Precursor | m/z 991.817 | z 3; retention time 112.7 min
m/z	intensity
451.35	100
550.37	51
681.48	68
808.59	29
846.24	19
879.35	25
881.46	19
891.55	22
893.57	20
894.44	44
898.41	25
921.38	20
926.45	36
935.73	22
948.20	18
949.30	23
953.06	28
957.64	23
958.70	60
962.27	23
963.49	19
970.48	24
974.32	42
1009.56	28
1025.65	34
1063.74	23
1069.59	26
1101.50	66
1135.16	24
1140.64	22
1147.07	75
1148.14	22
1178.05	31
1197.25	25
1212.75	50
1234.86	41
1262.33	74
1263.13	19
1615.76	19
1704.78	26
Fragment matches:
y1: 451.35
y2: 550.37
y3: 681.48
y6: 1069.59
y7: 1140.64
y19^2: 1234.86
b6: 1009.56
b13: 1704.78
b15^2: 953.06
b18^2: 1147.07
b19^2: 1212.75
b20^2: 1262.33
y5-18: 891.55
b12-18: 1615.76
b12-18^2: 808.59
Hits: {"[+304.2071]-SIEDFISC[+47.9847]LDSAAEAC[+57.0215]DIMVK[+304.2071]": "35%"}
Neutral mass: 2972.429 Da

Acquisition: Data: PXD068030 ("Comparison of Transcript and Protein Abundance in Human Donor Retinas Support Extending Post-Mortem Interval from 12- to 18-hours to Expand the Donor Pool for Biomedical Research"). Sample: Homo sapiens. Sample conditions: material: retina (macular punch inferior to fovea); mixed in multiplex: post-mortem interval 12 h and 18 h, 7 donors; fraction: high pH fraction 26% acetonitrile. The protease used was trypsin. Instrument: Orbitrap Eclipse, CID. MS2 resolution: low (0.5 m/z tolerance).